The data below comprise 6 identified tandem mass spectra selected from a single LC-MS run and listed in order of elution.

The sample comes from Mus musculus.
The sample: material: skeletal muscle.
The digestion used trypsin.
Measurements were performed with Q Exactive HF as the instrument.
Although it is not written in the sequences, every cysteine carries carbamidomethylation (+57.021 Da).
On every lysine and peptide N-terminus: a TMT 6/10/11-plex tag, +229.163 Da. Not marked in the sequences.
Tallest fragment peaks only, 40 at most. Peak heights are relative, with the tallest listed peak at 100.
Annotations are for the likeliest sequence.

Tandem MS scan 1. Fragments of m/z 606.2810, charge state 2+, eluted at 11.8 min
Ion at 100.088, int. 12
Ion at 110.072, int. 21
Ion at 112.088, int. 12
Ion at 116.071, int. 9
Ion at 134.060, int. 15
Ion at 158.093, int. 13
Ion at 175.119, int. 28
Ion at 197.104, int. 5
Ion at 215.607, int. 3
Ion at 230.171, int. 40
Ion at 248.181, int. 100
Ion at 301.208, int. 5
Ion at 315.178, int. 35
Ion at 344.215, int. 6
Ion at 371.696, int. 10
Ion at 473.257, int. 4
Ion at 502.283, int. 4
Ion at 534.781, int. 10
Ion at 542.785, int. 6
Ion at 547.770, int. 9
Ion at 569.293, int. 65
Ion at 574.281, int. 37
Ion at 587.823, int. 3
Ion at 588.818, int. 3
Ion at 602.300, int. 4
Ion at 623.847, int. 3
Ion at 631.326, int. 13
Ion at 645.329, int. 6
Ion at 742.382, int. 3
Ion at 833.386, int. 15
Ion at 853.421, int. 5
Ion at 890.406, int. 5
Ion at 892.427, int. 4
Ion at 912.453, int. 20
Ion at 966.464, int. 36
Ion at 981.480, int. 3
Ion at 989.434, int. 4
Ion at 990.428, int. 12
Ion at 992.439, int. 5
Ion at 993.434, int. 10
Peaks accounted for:
* 175.119 = y1 +R
* 344.215 = b1 +N
* 502.283 = b3 +SA
* 631.326 = b4 +E
* 833.386 = b6 +SD
* 890.406 = b7 +G
* 158.093 = y1-17
* 315.178 = y3-64
* 574.281 = parent-64^2
* 112.088 = imm(R-17)
* 230.171 = whole tag
Peptide call: NSAESDGM[Oxidation]R - 0.90
Precursor neutral mass: 1210.547 Da

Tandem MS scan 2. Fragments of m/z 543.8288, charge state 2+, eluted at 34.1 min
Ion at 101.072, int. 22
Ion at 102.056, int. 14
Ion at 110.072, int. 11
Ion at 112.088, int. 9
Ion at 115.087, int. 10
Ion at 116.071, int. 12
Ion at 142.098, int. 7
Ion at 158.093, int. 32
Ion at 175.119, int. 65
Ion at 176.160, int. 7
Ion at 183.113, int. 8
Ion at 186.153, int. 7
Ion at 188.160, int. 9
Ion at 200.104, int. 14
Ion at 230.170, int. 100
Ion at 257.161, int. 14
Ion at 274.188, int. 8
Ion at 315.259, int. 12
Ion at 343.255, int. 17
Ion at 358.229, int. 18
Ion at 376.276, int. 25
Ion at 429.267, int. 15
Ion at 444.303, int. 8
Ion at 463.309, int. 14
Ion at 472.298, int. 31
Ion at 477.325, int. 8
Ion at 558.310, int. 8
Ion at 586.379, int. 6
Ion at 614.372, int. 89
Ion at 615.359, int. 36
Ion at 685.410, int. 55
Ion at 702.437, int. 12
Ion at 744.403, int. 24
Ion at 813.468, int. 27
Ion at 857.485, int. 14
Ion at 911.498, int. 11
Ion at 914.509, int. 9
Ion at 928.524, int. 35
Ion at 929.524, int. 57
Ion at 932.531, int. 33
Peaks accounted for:
* 175.119 = y1 +R
* 274.188 = y2 +V
* 615.359 = y6
* 744.403 = y7 +E
* 343.255 = b1 +L
* 472.298 = b2 +E
* 614.372 = b4 +AA
* 685.410 = b5 +A
* 813.468 = b6 +Q
* 158.093 = y1-17
* 257.161 = y2-17
* 315.259 = a1
* 444.303 = a2
* 586.379 = a4
* 200.104 = internal AQ
* 101.072 = imm(Q)
* 102.056 = imm(E)
* 112.088 = imm(R-17)
* 230.170 = whole tag
Peptide call: LEAAAQVR - 0.99
Precursor neutral mass: 1085.643 Da

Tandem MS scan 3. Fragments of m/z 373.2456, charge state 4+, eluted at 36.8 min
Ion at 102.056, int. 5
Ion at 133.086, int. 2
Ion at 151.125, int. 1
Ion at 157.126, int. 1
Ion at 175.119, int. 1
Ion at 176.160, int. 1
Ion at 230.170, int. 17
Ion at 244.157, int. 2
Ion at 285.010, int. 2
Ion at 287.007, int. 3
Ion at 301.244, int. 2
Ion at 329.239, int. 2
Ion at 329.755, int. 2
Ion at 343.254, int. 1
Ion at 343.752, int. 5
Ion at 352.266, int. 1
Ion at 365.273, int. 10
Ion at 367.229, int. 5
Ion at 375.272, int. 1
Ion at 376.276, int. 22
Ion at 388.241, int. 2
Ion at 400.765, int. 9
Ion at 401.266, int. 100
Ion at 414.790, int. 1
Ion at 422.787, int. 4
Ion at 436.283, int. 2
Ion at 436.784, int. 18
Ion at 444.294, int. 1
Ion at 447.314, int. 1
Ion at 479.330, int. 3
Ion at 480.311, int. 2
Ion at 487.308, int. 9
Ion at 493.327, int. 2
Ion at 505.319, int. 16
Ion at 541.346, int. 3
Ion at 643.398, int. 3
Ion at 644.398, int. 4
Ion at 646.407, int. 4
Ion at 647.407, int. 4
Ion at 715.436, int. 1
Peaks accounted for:
* 376.276 = y1 +K
* 505.319 = y2 +E
* 329.239 = b1 +V
* 343.752 = b2^2 +K
* 401.266 = b3^2 +D
* 436.784 = b4^2 +A
* 493.327 = b5^2 +L
* 487.308 = y2-18
* 244.157 = y2-18^2
* 301.244 = a1
* 102.056 = imm(E)
* 230.170 = whole tag
Peptide call: VKDALEK - 0.99
Precursor neutral mass: 1488.953 Da

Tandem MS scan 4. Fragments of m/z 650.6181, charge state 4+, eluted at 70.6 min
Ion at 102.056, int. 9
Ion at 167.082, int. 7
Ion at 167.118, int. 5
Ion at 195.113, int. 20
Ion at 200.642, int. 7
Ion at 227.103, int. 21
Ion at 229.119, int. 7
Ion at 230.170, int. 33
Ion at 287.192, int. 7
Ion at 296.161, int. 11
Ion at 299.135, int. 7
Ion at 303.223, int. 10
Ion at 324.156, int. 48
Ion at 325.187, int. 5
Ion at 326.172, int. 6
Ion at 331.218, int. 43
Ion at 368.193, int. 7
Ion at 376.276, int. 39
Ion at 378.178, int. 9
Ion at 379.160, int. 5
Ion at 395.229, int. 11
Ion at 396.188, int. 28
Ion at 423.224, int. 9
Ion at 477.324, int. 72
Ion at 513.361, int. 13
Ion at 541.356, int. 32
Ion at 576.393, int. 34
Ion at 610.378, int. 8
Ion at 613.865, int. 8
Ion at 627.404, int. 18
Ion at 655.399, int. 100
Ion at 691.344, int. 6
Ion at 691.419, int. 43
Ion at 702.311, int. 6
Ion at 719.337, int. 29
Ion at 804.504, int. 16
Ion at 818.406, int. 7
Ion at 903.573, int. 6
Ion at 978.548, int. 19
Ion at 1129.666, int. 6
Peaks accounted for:
* 376.276 = y1 +K
* 477.324 = y2 +T
* 576.393 = y3 +V
* 691.419 = y4 +D
* 804.504 = y5 +L
* 903.573 = y6 +V
* 1129.666 = y8 +PE
* 613.865 = y9^2 +P
* 331.218 = b1 +T
* 541.356 = b3 +PL
* 655.399 = b4 +N
* 978.548 = b7 +PPE
* 303.223 = a1
* 513.361 = a3
* 627.404 = a4
* 167.118 = internal PP-28
* 195.113 = internal PP
* 227.103 = internal PE
* 229.119 = internal EV
* 299.135 = internal PSN
* 324.156 = internal PPE
* 325.187 = internal PLN
* 326.172 = internal PEV
* 396.188 = internal PPSN
* 423.224 = internal PPEV
* 102.056 = imm(E)
* 230.170 = whole tag
Peptide call: TPLNPPEPPSNPPEVLDVTK - 0.99
Precursor neutral mass: 2598.443 Da

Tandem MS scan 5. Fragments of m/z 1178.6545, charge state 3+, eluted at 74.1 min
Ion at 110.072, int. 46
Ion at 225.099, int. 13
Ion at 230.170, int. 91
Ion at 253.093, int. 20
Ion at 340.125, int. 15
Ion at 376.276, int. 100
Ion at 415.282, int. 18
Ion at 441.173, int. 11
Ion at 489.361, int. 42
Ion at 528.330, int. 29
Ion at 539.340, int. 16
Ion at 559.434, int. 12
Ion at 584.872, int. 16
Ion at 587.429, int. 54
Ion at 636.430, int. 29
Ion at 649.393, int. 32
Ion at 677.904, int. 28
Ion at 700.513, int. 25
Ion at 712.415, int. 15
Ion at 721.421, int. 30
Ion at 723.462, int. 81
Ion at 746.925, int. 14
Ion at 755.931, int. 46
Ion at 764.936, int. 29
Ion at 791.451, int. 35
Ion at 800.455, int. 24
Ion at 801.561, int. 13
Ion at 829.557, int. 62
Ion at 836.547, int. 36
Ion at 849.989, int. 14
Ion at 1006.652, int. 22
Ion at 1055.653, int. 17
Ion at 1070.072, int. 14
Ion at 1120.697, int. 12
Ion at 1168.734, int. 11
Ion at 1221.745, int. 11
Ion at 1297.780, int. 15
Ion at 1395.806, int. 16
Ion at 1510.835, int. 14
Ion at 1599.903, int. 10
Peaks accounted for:
* 376.276 = y1 +K
* 489.361 = y2 +I
* 636.430 = y3 +F
* 723.462 = y4 +S
* 836.547 = y5 +I
* 1006.652 = y7 +GL
* 1120.697 = y8 +N
* 1221.745 = y9 +T
* 1395.806 = y11 +SS
* 1510.835 = y12 +D
* 587.429 = b1 +K
* 700.513 = b2 +I
* 829.557 = b3 +E
* 415.282 = b3^2
* 1055.653 = b5 +PE
* 528.330 = b5^2
* 1168.734 = b6 +L
* 584.872 = b6^2
* 1297.780 = b7 +E
* 649.393 = b7^2
* 677.904 = b8^2 +G
* 721.421 = b9^2 +S
* 764.936 = b10^2 +S
* 1599.903 = b11 +A
* 800.455 = b11^2
* 849.989 = b12^2 +V
* 1070.072 = b16^2
* 712.415 = b9-18^2
* 791.451 = b11-18^2
* 559.434 = a1
* 801.561 = a3
* 225.099 = internal SH
* 253.093 = internal HD
* 340.125 = internal SHD
* 441.173 = internal TSHD
* 110.072 = imm(H)
* 230.170 = whole tag
Peptide call: KIEPELEGSSAVTSHDSSTNGLISFIK - 0.99
Precursor neutral mass: 3532.942 Da

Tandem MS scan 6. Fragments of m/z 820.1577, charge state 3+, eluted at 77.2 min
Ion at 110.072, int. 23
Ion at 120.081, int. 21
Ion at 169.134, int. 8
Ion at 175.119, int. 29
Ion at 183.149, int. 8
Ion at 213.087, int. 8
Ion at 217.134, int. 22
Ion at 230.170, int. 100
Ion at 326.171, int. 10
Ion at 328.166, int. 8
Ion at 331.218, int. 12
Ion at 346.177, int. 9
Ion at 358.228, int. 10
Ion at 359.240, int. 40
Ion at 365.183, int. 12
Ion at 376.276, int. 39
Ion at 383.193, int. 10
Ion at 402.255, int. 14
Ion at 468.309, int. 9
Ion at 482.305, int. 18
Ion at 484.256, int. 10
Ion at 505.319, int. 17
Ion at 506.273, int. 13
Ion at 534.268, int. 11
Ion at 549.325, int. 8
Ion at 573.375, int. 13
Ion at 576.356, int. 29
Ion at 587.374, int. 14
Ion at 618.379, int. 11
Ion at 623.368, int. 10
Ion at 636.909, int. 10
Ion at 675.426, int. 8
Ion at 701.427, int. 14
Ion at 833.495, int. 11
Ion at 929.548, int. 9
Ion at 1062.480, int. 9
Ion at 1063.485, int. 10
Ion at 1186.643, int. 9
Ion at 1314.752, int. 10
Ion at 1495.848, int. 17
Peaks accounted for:
* 175.119 = y1 +R
* 359.240 = y3 +IA
* 929.548 = y9
* 1186.643 = y11 +EQ
* 1495.848 = y14 +PLV
* 331.218 = b1 +T
* 402.255 = b2 +A
* 549.325 = b3 +F
* 482.305 = b5^2 +GK
* 587.374 = b7^2 +PL
* 636.909 = b8^2 +V
* 701.427 = b9^2 +E
* 120.081 = imm(F)
* 230.170 = whole tag
Peptide call: TAFGKPLVEQGTILADIAR - 0.99
Precursor neutral mass: 2457.451 Da